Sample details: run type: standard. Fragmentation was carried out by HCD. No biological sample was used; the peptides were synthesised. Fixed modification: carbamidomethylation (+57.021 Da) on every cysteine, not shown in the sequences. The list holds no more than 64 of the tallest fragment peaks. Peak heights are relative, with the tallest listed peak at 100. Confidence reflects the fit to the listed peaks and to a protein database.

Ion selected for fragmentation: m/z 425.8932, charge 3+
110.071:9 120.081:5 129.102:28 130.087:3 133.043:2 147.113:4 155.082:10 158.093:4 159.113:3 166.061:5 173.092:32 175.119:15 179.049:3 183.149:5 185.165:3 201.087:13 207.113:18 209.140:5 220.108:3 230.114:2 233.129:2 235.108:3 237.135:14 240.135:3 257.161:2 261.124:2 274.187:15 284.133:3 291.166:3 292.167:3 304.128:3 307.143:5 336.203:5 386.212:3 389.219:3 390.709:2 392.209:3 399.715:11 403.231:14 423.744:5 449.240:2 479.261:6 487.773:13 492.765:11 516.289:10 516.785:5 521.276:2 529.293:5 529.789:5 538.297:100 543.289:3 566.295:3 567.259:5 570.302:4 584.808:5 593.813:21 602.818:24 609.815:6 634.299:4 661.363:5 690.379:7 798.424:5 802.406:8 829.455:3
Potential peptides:
1) AETQRSSIEVR (almost certain)
Precursor mass error: -0.1 ppm
Labelled peaks: {"y1-NH3": 158.093, "a2": 173.092, "y1": 175.119, "b2": 201.087, "int(TQ)": 230.114, "y2-NH3": 257.161, "y2": 274.187, "int(TQR)": 386.212, "y3": 403.231, "y7++": 423.744, "y8-NH3++": 479.261, "y8++": 487.773, "y9-H2O++": 529.293, "y9-NH3++": 529.789, "y9++": 538.297, "y10-H2O++": 593.813, "y10++": 602.818, "y6": 690.379, "y7-NH3": 829.455}